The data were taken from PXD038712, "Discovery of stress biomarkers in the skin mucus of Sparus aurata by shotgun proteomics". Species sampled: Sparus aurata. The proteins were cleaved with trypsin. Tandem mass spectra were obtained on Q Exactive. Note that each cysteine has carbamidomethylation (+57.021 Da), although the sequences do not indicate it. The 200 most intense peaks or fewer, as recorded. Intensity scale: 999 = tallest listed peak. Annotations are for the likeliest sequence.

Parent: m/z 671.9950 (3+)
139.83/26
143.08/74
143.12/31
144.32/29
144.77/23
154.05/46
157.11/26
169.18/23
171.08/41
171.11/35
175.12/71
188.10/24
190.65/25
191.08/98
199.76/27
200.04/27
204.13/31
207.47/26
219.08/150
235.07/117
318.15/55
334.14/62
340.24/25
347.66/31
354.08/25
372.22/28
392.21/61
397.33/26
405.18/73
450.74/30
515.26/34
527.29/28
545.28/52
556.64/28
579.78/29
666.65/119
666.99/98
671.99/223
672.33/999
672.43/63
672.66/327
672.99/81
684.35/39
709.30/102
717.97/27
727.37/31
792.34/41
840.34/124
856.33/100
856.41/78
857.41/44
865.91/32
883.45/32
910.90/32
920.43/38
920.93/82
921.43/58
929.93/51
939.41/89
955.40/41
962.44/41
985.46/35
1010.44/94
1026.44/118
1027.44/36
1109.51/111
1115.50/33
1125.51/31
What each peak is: y1 (175.12) | y5 (545.28) | y8++ (450.74) | y9++ (515.26) | y10++ (579.78) | b4 (527.29) | b6 (727.37) | b7 (856.41) | b8 (985.46) | b16++ (920.43) | y1-H2O (157.11) | y6-NH3 (684.35) | y8-NH3 (883.45) | y16-NH3++ (920.93) | precursor+++ (671.99) | y16-NH3++ isotope (921.43)
Best hit: RQLEEAEEEAQRANANR
Assignment confidence: fairly high
Next best: none in contention
Calculated mass: 2012.9624 Da | Precursor mass error: +0.4 ppm | Matched intensity: 18% | Protein: Myosin-9 (MYH9, A0A671YF00) | Protein positions: 1891-1907
Likely interfering peptide: SM[Oxidation]VAVMDSDSTGK, charge 2, m/z 672.30; its peaks: y2 (204.13) | b2 (235.07) | b3 (334.14) | y4 (392.21) | b4 (405.18) | y7 (709.30) | y8 (840.34) | y9 (939.41) | y10 (1010.44) | y11 (1109.51)